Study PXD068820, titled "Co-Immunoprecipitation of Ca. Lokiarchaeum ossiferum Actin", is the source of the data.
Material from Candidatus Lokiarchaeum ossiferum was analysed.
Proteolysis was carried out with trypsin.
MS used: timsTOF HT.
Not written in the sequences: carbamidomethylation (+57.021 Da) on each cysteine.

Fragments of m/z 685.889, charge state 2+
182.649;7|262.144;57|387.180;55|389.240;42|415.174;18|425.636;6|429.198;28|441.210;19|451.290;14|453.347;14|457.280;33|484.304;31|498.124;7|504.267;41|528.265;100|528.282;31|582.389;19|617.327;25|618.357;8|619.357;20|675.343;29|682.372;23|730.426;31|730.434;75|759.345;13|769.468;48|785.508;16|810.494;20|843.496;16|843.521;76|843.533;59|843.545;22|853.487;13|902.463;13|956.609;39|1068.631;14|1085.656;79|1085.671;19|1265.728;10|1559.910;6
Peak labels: 389.24 y3 | 504.27 y4 | 730.43 y6 | 843.52 y7 | 956.61 y8 | 1085.66 y9 | 528.27 b5 | 1068.63 y9-NH3 | 453.35 internal LLII
Proposed peptide: DAVELLIIDLEK (firm, 99%)
Chemical formula: C62H107N13O21; Theoretical neutral mass: 1369.7704 Da; Explained intensity: 40%; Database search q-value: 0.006; Source protein: Archaeal histone A (NEF87_000915, A0ABY6HML1); Position in protein: 28-39; Species: Candidatus Lokiarchaeum